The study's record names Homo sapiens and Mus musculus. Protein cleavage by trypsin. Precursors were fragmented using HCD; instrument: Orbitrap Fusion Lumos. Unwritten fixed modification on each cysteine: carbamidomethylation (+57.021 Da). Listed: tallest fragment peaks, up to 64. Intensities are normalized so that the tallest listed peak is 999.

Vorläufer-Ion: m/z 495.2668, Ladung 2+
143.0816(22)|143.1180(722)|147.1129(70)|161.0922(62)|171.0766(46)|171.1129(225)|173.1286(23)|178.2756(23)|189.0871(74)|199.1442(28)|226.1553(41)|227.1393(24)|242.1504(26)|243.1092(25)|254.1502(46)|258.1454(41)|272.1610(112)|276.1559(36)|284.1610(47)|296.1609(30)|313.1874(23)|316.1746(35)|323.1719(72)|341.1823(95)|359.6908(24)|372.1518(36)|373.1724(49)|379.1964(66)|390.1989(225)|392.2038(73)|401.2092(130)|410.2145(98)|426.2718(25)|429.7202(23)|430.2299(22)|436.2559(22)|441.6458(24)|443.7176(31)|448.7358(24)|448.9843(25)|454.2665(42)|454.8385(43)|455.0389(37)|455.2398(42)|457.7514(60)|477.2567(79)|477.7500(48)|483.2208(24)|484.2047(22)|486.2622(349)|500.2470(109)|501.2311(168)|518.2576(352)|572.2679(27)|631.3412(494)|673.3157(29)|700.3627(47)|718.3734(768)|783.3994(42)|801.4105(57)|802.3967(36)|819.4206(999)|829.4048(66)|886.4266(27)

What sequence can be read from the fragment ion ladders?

From precursor m/z 495.2668 and charge 2+, the neutral mass comes to 988.519 Da.

y series, read from the C-terminus, starting from water plus a proton (19.018):
y1 147.1129: +128.0951 = K
y2 276.1559: +129.0430 = E
y3 390.1989: +114.0430 = N
y4 518.2576: +128.0587 = Q
y5 631.3412: +113.0836 = L/I
y6 718.3734: +87.0322 = S
y7 819.4206: +101.0472 = T
MH+ exceeds the last y ion by 170.11, corresponding to a mass that would fit A + V, or G + L/I

b series (read from the N-terminus; start 1.007, a proton):
b2 171.1129: +170.1056 = a mass that would fit A + V, or G + L/I
b3 272.1610: +101.0481 = T

Together the steps give {170.1056}TSLQNEK, with each open stretch written as its mass. L stands for leucine or isoleucine, which have the same mass.

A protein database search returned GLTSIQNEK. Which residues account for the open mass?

The gap of 170.1056 is GL, calculated 170.106.
Peptide mass: 988.519 Da (calculated).

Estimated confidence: 0.99
What each peak is: 143.12 a2, 147.11 y1, 161.09 TS-CO internal, 171.08 TS-H2O internal, 171.11 b2, 189.09 TS internal, 242.15 IQ internal, 243.11 QN internal, 254.15 b3-H2O, 258.15 y2-H2O, 272.16 b3, 276.16 y2, 316.17 y5²⁺, 341.18 b4-H2O, 359.69 y6²⁺, 372.15 QNE internal, 373.17 y3-NH3, 390.20 y3, 401.21 y7-H2O²⁺, 410.21 y7²⁺, 430.23 TSIQ internal, 454.27 b5-H2O, 457.75 y8-H2O²⁺, 486.26 precursor-H2O²⁺, 500.25 y4-H2O, 501.23 y4-NH3, 518.26 y4, 631.34 y5, 700.36 y6-H2O, 718.37 y6, 801.41 y7-H2O, 802.40 y7-NH3, 819.42 y7